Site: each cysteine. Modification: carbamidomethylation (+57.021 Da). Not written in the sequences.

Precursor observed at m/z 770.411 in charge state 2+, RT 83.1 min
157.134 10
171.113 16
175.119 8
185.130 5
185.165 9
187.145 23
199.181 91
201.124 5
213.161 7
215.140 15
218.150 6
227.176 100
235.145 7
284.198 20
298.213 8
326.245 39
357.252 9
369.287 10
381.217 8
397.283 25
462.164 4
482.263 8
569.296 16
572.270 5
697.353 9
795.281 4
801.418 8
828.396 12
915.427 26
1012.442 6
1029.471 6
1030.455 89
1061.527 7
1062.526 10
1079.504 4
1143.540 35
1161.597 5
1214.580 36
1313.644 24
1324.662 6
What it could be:
1. LIVAIN[+0.9840]SMQSTYAK - 0.99
PTMs: deamidation on N6; Calculated monoisotopic mass: 1538.8014 Da; Share of listed intensity explained: 84%; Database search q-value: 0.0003; From protein: Angiotensin-converting enzyme (B9X255); Location: 126-139; Observed mass: 1538.807 Da; Residues whose order the peaks leave open: A13-K14
Fragment matches: 218.150 = y2+, 381.217 = y3+, 482.263 = y4+, 569.296 = y5+, 697.353 = y6+, 828.396 = y7+, 915.427 = y8+, 1030.455 = y9+, 1143.540 = y10+, 572.270 = y10++, 1214.580 = y11+, 1313.644 = y12+, 227.176 = b2+, 326.245 = b3+, 397.283 = b4+, 201.124 = y2-NH3+, 1012.442 = y9-H2O+, 199.181 = a2+, 369.287 = a4+, 157.134 = internal AI-CO, 171.113 = internal VA, 185.130 = internal AI, 185.165 = internal IV-CO, 213.161 = internal IV, 284.198 = internal IVA, 462.164 = internal N[+0.9840]SMQ

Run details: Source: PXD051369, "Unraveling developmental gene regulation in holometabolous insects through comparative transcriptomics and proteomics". This sample is of Bombyx mori origin. The digest was prepared with trypsin. Measured on Orbitrap Exploris 480 (HCD).